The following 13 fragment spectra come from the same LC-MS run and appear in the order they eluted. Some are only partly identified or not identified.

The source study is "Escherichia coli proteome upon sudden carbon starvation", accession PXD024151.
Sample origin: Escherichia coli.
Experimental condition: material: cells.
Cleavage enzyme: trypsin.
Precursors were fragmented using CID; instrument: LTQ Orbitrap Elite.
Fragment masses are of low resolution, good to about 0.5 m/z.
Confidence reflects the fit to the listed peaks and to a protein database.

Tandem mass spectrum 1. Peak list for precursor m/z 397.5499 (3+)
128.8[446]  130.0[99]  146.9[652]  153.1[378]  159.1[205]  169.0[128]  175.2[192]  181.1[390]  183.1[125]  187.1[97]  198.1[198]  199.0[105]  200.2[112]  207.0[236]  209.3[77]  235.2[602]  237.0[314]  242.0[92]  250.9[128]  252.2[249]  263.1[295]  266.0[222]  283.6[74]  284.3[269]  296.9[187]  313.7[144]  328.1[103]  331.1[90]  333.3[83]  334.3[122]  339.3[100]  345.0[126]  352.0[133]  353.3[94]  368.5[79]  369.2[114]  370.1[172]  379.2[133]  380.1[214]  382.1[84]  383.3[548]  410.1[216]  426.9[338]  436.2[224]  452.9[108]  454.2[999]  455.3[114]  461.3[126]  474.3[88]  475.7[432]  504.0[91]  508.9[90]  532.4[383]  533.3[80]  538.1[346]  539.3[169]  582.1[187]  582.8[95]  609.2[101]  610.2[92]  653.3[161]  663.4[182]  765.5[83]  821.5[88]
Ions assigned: y1 = 146.9; y3 = 383.3; y4 = 454.2; y5 = 582.1; y6 = 653.3; y8²⁺ = 426.9; y9²⁺ = 475.7; y11³⁺ = 368.5; b2 = 159.1; b3 = 242.0; b5 = 410.1; b6 = 538.1; b7 = 609.2; b8²⁺ = 369.2; y2-H2O = 266.0; y4 isotope = 455.3
Peptide: SAT(-h2o)PAQAQAVHK, probability 80% / S(-h2o)ATPAQAQAVHK, probability 10%
Too few site-determining ions to place the modification firmly.
Organism: Escherichia coli

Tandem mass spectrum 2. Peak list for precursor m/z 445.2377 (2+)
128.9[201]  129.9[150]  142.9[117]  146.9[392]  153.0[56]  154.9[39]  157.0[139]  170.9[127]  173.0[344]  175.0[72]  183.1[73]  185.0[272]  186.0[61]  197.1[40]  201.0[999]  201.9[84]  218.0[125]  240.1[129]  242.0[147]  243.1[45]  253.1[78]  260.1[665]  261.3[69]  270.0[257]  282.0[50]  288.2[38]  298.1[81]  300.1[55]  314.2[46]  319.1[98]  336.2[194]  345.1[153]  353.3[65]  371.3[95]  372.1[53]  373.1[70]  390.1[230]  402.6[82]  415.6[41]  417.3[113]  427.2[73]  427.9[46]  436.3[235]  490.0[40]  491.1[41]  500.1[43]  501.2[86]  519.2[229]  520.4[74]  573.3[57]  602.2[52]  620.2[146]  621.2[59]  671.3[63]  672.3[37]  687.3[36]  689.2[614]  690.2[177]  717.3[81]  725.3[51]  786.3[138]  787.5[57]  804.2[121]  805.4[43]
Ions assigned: y1 = 146.9; y2 = 218.0; y3 = 319.1; y4 = 390.1; y5 = 519.2; y5²⁺ = 260.1; y6 = 620.2; y7 = 689.2; y7²⁺ = 345.1; b2 = 201.0; b3 = 270.0; b5 = 500.1; y1-H2O = 128.9; y4-NH3 = 373.1; y5-H2O = 501.2; y6-H2O = 602.2; y7-H2O = 671.3; b2-H2O = 183.1; b8-H2O = 725.3; a2 = 173.0; a3 = 242.0; p-H2O²⁺ = 436.3; y6 isotope = 621.2; y7 isotope = 690.2
Peptide: SLS(-h2o)TEATAK, probability 70% / SLST(-h2o)EATAK, probability 20%
Too few site-determining ions to place the modification firmly.
Organism: Escherichia coli

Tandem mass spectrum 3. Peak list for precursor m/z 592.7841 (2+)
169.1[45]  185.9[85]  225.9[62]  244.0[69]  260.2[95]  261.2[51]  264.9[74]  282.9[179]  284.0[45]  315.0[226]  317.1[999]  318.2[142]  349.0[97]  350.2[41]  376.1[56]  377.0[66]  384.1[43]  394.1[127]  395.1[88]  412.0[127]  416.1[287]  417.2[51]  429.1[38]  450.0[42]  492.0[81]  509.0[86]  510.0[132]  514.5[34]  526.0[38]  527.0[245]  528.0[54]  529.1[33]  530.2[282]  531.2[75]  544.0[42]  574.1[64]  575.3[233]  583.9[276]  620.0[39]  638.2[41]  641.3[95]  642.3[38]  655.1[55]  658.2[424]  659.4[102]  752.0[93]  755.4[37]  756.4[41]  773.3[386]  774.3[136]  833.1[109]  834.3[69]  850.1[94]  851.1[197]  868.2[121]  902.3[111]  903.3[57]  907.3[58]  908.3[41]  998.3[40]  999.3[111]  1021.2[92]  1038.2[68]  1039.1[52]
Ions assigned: y2 = 260.2; y3 = 317.1; y4 = 416.1; y5 = 530.2; y6 = 658.2; y7 = 773.3; y8 = 902.3; y9 = 999.3; b2 = 185.9; b3 = 282.9; b4 = 412.0; b5 = 527.0; b6 = 655.1; b8 = 868.2; b10 = 1038.2; y6-NH3 = 641.3; b2-NH3 = 169.1; b3-H2O = 264.9; b4-H2O = 394.1; b5-H2O = 509.0; b5-NH3 = 510.0; b6-NH3 = 638.2; b7-NH3 = 752.0; b8-NH3 = 851.1; b9-H2O = 907.3; a4 = 384.1; p-H2O²⁺ = 583.9; y4 isotope = 417.2; b5 isotope = 528.0; y5 isotope = 531.2; y6-NH3 isotope = 642.3; y6 isotope = 659.4; y7 isotope = 774.3; y8 isotope = 903.3; b10 isotope = 1039.1
Peptide: GQN(-nh3)EDQNVGIK, probability 70% / GQ(-nh3)NEDQNVGIK, probability 5%
Too few site-determining ions to place the modification firmly.

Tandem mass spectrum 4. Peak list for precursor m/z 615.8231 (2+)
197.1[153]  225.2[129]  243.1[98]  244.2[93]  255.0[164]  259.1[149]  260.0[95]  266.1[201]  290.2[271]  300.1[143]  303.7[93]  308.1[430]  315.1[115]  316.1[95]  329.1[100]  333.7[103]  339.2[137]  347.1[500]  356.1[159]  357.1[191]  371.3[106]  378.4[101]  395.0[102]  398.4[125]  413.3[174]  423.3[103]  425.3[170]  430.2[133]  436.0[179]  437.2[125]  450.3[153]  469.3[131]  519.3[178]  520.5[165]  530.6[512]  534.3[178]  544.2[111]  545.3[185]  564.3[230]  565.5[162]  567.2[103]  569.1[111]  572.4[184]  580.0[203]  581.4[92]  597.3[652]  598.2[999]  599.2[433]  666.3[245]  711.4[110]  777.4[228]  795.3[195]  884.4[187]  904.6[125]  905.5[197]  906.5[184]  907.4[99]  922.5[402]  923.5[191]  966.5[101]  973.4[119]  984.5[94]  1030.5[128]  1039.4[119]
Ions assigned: y3 = 347.1; y5 = 519.3; y6 = 666.3; y6²⁺ = 333.7; y8 = 922.5; y9²⁺ = 530.6; y10²⁺ = 580.0; b3 = 308.1; b5 = 564.3; b6 = 711.4; b9 = 984.5; y7-NH3 = 777.4; y8-NH3 = 905.5; b3-H2O = 290.2; b9-H2O = 966.5; y8 isotope = 923.5
Peptide: AVHQQFGDTVK isolated at M+1, probability 99%
Organism: Escherichia coli

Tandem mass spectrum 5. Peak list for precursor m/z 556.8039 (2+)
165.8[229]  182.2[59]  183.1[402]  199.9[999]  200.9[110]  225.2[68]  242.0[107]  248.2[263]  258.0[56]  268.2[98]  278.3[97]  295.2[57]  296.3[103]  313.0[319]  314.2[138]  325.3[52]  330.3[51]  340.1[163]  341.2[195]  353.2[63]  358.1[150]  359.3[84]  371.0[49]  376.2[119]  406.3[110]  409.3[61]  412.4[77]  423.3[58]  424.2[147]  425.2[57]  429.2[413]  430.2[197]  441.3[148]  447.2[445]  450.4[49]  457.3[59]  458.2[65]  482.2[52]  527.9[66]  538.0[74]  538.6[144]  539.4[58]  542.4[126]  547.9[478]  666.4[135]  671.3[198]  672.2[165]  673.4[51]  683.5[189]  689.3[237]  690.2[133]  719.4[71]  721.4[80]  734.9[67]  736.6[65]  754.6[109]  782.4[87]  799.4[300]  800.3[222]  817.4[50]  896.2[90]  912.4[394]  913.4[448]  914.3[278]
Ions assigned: y2 = 248.2; y3 = 376.2; y4 = 447.2; y6 = 689.3; y8 = 913.4; y8²⁺ = 457.3; b2 = 199.9; b3 = 313.0; b4 = 424.2; b6 = 666.4; y3-H2O = 358.1; y4-H2O = 429.2; y6-H2O = 671.3; b2-H2O = 182.2; b2-NH3 = 183.1; b3-H2O = 295.2; b4-H2O = 406.3; b7-H2O = 719.4; p-H2O²⁺ = 547.9; b4 isotope = 425.2; y6 isotope = 690.2; y8 isotope = 914.3
Peptide: AQLQ(-nh3)EIAQTK, probability 60% / AQLQEIAQ(-nh3)TK, probability 10%
Too few site-determining ions to place the modification firmly.

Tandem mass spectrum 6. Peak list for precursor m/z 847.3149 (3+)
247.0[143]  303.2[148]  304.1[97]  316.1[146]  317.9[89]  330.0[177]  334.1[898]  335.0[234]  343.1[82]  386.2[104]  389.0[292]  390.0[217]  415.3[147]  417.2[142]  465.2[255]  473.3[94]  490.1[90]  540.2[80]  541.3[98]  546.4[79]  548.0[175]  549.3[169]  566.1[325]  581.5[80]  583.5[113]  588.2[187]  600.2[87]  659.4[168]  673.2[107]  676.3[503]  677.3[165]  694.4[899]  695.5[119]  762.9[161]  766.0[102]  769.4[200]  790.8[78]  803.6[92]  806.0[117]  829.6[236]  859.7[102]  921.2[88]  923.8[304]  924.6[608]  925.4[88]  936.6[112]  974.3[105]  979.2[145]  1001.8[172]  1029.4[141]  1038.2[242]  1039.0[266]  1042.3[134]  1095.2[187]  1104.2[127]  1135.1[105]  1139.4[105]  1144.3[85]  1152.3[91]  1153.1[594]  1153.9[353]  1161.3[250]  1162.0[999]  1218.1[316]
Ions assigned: y5 = 540.2; y10 = 1139.4; y17²⁺ = 923.8; y20²⁺ = 1104.2; y21²⁺ = 1161.3; b3 = 334.1; b4 = 465.2; b5 = 566.1; b6 = 694.4; b17²⁺ = 936.6; b22²⁺ = 1218.1; b3-H2O = 316.1; b6-H2O = 676.3; b19²⁺ or y19-H2O²⁺ = 1029.4; b20²⁺ or y20-H2O²⁺ = 1095.2; b21²⁺ or y21-H2O²⁺ = 1152.3; b6-H2O isotope = 677.3; b6 isotope = 695.5
Peptide: SMDMTQPEGEHSAHEGM(ox)EGMDMS, probability 98%
Organism: Escherichia coli

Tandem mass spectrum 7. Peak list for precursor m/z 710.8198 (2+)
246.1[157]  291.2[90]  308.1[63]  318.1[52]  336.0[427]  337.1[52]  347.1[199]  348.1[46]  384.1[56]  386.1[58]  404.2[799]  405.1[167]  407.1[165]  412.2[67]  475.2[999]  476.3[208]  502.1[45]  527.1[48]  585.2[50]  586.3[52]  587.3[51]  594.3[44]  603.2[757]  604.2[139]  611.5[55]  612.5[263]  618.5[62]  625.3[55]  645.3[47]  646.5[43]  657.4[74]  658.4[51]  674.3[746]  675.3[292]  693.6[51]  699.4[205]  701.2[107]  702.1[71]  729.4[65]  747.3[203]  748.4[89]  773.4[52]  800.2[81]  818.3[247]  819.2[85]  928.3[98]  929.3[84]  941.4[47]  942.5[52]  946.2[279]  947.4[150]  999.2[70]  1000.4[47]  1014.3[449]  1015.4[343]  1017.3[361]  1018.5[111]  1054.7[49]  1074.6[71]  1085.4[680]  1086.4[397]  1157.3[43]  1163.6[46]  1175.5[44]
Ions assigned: y2 = 246.1; y3 = 347.1; y4 = 404.2; y5 = 475.2; y6 = 603.2; y7 = 674.3; y10 = 1014.3; y11 = 1085.4; b3 = 336.0; b4 = 407.1; b7 = 747.3; b8 = 818.3; b9 = 946.2; b10 = 1017.3; y4-H2O = 386.1; y6-H2O = 585.2; b3-H2O = 318.1; b8-H2O = 800.2; b9-H2O = 928.3; b10-H2O = 999.2; b12-H2O = 1157.3; a3 = 308.1; y4 isotope = 405.1; y5 isotope = 476.3; y6 isotope = 604.2; y7 isotope = 675.3; b7 isotope = 748.4; b8 isotope = 819.2; b9 isotope = 947.4; y10 isotope = 1015.4; y11 isotope = 1086.4
Peptide: DGYAD(-h2o)GWAQAGTAR, probability 85%
Organism: Escherichia coli

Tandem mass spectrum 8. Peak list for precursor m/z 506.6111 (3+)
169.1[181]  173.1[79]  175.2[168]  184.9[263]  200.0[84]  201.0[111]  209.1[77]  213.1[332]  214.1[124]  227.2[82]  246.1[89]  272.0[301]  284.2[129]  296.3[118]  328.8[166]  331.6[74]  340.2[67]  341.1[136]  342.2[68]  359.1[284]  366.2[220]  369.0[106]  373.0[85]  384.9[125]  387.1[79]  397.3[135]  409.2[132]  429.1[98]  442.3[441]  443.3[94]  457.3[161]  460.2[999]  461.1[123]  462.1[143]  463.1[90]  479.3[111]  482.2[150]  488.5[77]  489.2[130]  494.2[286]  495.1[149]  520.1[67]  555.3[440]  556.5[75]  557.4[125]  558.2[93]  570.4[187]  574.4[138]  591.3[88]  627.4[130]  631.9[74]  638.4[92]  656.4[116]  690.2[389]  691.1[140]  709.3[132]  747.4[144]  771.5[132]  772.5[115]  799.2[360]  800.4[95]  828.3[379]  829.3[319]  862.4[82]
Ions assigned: y1 = 175.2; y2 = 246.1; y3 = 359.1; y4 = 442.3; y5 = 555.3; y6 = 656.4; y6²⁺ = 328.8; y7 = 771.5; y8 = 828.3; b3 = 366.2; b5 = 494.2; b6 = 591.3; b6²⁺ = 296.3; b7 = 690.2; b8 = 747.4; b9 = 862.4; b10²⁺ = 482.2; y6-H2O = 638.4; a2 = 201.0; y4 isotope = 443.3; b7 isotope = 691.1
Peptide: DIHGAPVGDTLT(-h2o)LAR, probability 60% / DIHGAPVGDT(-h2o)LTLAR, probability 20%
Too few site-determining ions to place the modification firmly.

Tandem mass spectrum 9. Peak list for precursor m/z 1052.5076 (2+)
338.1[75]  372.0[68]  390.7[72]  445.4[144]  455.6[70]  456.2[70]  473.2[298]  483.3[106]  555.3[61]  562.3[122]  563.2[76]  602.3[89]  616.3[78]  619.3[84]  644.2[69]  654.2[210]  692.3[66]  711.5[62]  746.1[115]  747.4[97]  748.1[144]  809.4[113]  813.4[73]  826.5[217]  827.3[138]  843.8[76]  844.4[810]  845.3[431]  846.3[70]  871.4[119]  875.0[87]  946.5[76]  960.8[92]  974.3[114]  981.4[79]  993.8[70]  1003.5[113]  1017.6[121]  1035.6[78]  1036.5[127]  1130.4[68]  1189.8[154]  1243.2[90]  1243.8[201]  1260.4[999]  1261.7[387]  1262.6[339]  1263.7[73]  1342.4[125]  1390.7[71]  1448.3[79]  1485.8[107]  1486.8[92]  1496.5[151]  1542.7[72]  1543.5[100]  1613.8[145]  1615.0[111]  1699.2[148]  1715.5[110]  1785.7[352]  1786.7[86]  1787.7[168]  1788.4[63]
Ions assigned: y6 = 562.3; y7 = 619.3; y8 = 747.4; y9 = 844.4; y12 = 1130.4; y13 = 1261.7; b6 = 746.1; b8 = 974.3; b10 = 1189.8; b11 = 1260.4; b13 = 1485.8; b14 = 1542.7; b15 = 1613.8; b17 = 1785.7; y5-H2O = 473.2; y7-NH3 = 602.3; a8 = 946.5; b7-NH3 or y9-H2O = 826.5; y9 isotope = 845.3; y13 isotope = 1262.6; b13 isotope = 1486.8; b15 isotope = 1615.0; b17 isotope = 1786.7
Peptide: NYFLAHPMQSAPQGATAQTA, probability 99%
Organism: Escherichia coli

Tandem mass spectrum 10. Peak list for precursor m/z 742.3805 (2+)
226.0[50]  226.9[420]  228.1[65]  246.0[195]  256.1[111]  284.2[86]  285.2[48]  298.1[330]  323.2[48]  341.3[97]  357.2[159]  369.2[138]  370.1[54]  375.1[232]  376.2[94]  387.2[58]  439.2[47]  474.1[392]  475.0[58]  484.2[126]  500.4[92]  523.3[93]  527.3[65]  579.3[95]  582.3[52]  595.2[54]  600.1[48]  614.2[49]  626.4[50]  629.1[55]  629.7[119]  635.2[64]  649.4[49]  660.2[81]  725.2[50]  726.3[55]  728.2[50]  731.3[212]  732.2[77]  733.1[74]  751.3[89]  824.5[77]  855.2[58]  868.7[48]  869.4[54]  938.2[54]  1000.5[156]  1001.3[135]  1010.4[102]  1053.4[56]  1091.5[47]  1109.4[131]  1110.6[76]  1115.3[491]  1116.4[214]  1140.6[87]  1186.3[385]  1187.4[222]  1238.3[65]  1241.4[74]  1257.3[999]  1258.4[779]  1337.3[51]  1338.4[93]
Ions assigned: y2 = 246.0; y3 = 375.1; y4 = 474.1; y5 = 660.2; y6 = 731.3; y9 = 1000.5; y10 = 1115.3; y11 = 1186.3; y12 = 1257.3; y12²⁺ = 629.1; b2 = 226.9; b3 = 298.1; b4 = 369.2; b5 = 484.2; b10 = 1010.4; b11 = 1109.4; b12 = 1238.3; y3-H2O = 357.2; b11-H2O = 1091.5; a4 = 341.3; a8 = 725.2; y4 isotope = 475.0; y6 isotope = 732.2; b11 isotope = 1110.6; y10 isotope = 1116.4; y11 isotope = 1187.4; y12 isotope = 1258.4
Peptide: IIAADN(-nh3)GDAWVEVK, probability 65%

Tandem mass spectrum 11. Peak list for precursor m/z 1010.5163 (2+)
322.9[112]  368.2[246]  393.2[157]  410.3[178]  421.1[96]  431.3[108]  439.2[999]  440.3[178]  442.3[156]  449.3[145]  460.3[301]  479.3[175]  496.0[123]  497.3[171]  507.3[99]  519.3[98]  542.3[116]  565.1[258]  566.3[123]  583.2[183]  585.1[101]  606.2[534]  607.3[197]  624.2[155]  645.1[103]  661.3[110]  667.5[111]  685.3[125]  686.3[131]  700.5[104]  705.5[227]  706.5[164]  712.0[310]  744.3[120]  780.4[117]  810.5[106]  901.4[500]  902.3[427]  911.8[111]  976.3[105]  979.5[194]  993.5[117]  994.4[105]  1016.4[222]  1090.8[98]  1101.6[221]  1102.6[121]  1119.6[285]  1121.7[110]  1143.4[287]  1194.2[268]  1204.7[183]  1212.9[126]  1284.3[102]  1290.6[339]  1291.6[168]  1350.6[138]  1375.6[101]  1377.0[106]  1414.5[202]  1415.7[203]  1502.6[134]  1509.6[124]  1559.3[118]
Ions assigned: y5 = 519.3; y6 = 606.2; y7 = 705.5; y9 = 901.4; y11 = 1143.4; y12 = 1290.6; b4 = 368.2; b5 = 439.2; b6 = 496.0; b7 = 583.2; b11 = 1119.6; b14 = 1414.5; b5-H2O = 421.1; b6-NH3 = 479.3; b7-H2O = 565.1; b11-H2O = 1101.6; b5 isotope = 440.3; y6 isotope = 607.3; b11-H2O isotope = 1102.6; y12 isotope = 1291.6; b14 isotope = 1415.7
Peptide: VN(-nh3)GNAGSFFKNPVVSAETAK, probability 35% / VNGN(-nh3)AGSFFKNPVVSAETAK, probability 35%
Too few site-determining ions to place the modification firmly.

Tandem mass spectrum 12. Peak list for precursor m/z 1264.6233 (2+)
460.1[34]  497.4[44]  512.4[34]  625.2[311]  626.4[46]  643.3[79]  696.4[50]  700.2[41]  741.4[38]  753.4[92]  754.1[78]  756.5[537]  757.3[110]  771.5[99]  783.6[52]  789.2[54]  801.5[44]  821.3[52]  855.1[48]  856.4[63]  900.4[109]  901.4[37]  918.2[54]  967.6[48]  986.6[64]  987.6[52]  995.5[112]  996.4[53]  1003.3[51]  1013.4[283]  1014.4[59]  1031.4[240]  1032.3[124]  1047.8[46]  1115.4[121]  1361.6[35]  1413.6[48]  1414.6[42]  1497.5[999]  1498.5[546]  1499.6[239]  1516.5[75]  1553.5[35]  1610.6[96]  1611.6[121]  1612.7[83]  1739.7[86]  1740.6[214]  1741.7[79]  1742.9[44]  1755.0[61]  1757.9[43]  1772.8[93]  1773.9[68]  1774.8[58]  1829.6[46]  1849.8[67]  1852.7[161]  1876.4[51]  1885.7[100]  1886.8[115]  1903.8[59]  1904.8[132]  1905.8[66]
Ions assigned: y6 = 625.2; y10 = 1115.4; y14 = 1497.5; y15 = 1610.6; y16 = 1739.7; y17 = 1852.7; b8 = 789.2; b10 = 1031.4; b14 = 1413.6; b17 = 1772.8; b18 = 1903.8; b9-H2O = 900.4; b10-H2O = 1013.4; b18-H2O = 1885.7; a10 = 1003.3; y6 isotope = 626.4; b9-H2O isotope = 901.4; b10-H2O isotope = 1014.4; b10 isotope = 1032.3; b14 isotope = 1414.6; y14 isotope = 1498.5; b17 isotope = 1773.9; b18-H2O isotope = 1886.8
Peptide: TTDVTGTIELPEGVEMVMPGD(-h2o)NIK, probability 35%

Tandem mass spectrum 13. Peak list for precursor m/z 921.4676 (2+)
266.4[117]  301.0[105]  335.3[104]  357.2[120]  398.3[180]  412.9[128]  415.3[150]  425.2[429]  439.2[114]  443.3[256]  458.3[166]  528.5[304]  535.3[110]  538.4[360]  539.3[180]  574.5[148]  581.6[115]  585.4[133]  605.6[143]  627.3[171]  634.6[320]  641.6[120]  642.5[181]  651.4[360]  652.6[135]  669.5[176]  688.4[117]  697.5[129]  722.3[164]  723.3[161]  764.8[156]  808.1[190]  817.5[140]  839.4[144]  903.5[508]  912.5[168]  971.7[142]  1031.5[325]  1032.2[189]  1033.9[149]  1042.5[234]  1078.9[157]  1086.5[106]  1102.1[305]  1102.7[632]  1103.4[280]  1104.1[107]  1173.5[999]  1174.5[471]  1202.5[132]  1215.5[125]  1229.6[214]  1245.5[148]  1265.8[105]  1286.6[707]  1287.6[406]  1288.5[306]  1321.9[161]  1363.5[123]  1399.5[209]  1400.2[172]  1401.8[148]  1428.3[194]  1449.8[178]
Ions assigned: y3 = 301.0; y5 = 528.5; y6 = 627.3; y9 = 1031.5; y10 = 1102.7; y11 = 1173.5; y12 = 1286.6; b5 = 443.3; b7 = 669.5; b10 = 971.7; b11 = 1086.5; b12 = 1215.5; b5-H2O = 425.2; b6-H2O = 538.4; b7-H2O = 651.4; a7 = 641.6; y4 or a5 = 415.3; p-H2O²⁺ = 912.5; y11 isotope = 1174.5; y12 isotope = 1287.6
Peptide: SVANAIIAAC(cam)DEVLNN(-nh3)GK, probability 25% / SVANAIIAAC(cam)DEVLN(-nh3)NGK, probability 10%
Too few site-determining ions to place the modification firmly.